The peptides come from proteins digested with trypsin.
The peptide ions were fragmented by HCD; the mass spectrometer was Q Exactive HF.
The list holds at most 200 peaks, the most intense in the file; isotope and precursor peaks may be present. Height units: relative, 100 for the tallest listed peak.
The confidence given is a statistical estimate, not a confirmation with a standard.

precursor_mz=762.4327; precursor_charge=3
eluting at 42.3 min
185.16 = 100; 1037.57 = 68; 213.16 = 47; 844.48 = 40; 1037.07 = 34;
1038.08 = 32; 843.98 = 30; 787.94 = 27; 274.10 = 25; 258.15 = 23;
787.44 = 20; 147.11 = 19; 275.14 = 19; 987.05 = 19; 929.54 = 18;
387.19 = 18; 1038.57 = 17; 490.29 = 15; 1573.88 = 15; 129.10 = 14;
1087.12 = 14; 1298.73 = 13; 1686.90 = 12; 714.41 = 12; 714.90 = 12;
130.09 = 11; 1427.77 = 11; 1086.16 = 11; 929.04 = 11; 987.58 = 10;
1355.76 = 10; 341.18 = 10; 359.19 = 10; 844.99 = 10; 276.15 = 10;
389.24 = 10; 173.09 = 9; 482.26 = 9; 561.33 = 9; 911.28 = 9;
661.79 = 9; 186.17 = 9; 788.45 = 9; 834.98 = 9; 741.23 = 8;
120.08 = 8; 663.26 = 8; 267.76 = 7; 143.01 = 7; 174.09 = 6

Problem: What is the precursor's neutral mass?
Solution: Computed: 2284.276 Da. Method: (m/z − 1.00728) × 3.

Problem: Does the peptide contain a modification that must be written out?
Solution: Negative.

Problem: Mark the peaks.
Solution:
147.11,y1 +K
276.15,y2 +E
389.24,y3 +L
490.29,y4 +T
561.33,y5 +A
1355.76,y12
1573.88,y14 +FA
787.44,y14^2
843.98,y15^2 +L
929.04,y17^2 +GI
1037.07,y19^2 +TD
213.16,b2 +IV
129.10,y1-H2O
130.09,y1-NH3
258.15,y2-H2O
834.98,y15-H2O^2
185.16,a2
173.09,AT internal
274.10,TDG internal
387.19,TDGI internal
120.08,imm F
186.17,a2 13C
787.94,y14^2 13C
929.54,y17^2 13C
1037.57,y19^2 13C
1038.08,y19^2 13C2
1038.57,y19^2 13C3

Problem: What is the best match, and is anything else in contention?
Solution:
  IVTDGILFATVRPNNIATLEK (high, 99%)